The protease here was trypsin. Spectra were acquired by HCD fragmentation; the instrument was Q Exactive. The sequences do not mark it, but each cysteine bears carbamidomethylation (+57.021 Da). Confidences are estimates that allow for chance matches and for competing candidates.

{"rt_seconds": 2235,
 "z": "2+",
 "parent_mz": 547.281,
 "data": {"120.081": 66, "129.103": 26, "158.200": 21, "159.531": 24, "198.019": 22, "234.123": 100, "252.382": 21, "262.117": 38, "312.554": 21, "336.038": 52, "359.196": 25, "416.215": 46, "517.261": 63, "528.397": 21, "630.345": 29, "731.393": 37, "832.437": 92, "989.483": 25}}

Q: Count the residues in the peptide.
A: The peptide has 10 residues.

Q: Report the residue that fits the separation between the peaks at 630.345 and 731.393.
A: The residue matching the gap of 101.048 is threonine (T), residue mass 101.048.

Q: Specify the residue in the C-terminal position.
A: K (lysine).

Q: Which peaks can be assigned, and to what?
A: 359.196: y3 | 416.215: y4 | 517.261: y5 | 630.345: y6 | 731.393: y7 | 832.437: y8 | 262.117: b2 | 129.103: y1-H2O | 234.123: a2 | 120.081: imm F

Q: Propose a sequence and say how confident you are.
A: NFTTITGPDK (confidence 99%)